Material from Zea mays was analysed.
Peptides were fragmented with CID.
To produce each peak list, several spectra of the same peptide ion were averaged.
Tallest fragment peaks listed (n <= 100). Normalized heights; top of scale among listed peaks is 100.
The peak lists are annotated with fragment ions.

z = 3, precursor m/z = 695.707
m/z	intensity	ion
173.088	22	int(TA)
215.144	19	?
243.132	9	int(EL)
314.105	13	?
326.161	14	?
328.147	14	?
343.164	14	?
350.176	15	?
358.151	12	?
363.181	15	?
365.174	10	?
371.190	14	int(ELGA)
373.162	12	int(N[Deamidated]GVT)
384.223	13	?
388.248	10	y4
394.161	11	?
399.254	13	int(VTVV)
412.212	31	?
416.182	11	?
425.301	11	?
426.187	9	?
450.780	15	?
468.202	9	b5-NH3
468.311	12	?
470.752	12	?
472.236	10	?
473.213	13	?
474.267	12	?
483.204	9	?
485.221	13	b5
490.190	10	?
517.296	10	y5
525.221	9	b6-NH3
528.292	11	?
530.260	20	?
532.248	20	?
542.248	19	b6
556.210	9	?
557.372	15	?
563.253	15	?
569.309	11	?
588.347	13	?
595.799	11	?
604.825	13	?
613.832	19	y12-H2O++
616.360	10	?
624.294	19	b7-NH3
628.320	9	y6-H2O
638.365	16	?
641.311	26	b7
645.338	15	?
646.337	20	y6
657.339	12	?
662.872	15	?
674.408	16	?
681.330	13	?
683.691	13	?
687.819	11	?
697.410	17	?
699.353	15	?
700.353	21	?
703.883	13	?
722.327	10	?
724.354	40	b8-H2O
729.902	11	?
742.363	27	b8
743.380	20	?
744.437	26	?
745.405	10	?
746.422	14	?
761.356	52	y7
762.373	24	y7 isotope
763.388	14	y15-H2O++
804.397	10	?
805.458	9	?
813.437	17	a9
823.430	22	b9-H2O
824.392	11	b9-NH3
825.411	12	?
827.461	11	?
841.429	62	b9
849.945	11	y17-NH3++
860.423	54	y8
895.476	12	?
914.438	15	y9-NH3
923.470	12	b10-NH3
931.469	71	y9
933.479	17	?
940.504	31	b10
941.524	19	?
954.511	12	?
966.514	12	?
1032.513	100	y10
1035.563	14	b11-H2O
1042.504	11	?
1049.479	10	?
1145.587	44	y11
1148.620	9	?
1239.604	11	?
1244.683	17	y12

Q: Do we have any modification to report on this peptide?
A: Yes: deamidation on N5.

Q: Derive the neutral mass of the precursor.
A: 2084.099 Da, which is the difference m/z − 1.00728 multiplied by 3.

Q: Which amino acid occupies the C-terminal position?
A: The residue is lysine (K).

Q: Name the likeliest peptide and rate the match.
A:
- QLAGN[Deamidated]GVTVVLTAVDEELGAK, probability 0.90
- Q[Deamidated]LAGNGVTVVLTAVDEELGAK, probability 0.05
These differ only in where the modification sits.